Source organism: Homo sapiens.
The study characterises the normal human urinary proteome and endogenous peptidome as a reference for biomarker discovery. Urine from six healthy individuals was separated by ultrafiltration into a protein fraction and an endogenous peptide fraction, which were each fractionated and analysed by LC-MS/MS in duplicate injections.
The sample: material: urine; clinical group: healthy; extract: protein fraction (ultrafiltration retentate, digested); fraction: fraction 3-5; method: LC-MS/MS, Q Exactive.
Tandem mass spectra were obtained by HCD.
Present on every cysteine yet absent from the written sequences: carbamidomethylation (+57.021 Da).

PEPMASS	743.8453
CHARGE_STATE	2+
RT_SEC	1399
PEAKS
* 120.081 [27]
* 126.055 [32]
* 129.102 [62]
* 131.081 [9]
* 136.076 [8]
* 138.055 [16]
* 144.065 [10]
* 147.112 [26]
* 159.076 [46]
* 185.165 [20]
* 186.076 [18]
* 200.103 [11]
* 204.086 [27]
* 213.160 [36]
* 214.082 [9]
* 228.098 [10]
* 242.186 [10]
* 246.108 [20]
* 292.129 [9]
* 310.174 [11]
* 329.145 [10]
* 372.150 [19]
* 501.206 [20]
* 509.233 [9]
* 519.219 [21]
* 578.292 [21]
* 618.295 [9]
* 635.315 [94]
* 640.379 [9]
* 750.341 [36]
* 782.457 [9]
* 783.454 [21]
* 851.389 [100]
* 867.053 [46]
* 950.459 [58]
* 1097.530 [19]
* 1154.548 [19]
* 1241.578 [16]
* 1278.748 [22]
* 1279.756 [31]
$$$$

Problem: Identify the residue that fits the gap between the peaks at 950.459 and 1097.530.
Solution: The spacing comes out at 147.071. That corresponds to phenylalanine (F), residue mass 147.068.

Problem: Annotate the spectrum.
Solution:
m/z 147.112: y1
m/z 310.174: y2
m/z 578.292: y5
m/z 635.315: y6
m/z 750.341: y7
m/z 851.389: y8
m/z 950.459: y9
m/z 1097.530: y10
m/z 1154.548: y11
m/z 1241.578: y12
m/z 159.076: b2
m/z 246.108: b3
m/z 129.102: y1-H2O
m/z 228.098: b3-H2O
m/z 372.150: b5-H2O
m/z 519.219: b6-H2O
m/z 131.081: a2
m/z 292.129: int. SGF
m/z 120.081: immonium F
m/z 136.076: immonium Y

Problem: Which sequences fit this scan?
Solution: TGSSGFVTDGPGNYK
Certainty: 0.99

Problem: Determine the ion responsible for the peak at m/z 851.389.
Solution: m/z 851.389 is assigned as y8, that is, the last 8 residues (TDGPGNYK), charge 1+.

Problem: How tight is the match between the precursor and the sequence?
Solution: The m/z should be 743.8441 in theory, so the error is +1.7 ppm.